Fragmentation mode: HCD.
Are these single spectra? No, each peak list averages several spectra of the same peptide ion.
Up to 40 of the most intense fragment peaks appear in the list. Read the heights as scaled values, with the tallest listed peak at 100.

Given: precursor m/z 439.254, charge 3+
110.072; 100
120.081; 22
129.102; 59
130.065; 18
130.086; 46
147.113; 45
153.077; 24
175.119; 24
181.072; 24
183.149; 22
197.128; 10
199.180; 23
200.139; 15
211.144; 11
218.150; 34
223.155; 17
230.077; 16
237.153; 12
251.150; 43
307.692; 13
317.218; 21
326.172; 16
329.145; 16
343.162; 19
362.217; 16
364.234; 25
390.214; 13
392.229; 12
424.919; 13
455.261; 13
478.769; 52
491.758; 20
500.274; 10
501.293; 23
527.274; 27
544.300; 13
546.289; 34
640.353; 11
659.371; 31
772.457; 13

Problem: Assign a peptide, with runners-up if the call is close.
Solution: (+43.01)-HIIHLINDVAK (confident)

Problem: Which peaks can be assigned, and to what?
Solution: [(110.072, "Imm-H"), (129.102, "y1-H2O+"), (130.086, "y1-NH3+"), (147.113, "y1+"), (153.077, "a1+"), (181.072, "b1+"), (200.139, "y2-H2O+"), (218.150, "y2+"), (223.155, "int IH-CO"), (230.077, "int ND"), (251.150, "int IH"), (317.218, "y3+"), (329.145, "int NDV"), (343.162, "int IND"), (364.234, "int IIH"), (455.261, "y8++"), (491.758, "b8-NH3++"), (500.274, "b8++"), (544.300, "b4+"), (546.289, "y5+"), (659.371, "y6+"), (772.457, "y7+")]

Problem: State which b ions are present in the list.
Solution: b1, b4 and b8.

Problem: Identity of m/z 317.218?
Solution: The peak at m/z 317.218 belongs to y3+, i.e. the last 3 residues (VAK), charge 1+.

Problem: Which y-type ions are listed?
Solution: y1, y2, y3, y5, y6, y7 and y8.

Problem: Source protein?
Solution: Glycogen phosphorylase (glgP, P0AC86), residues 600 to 610.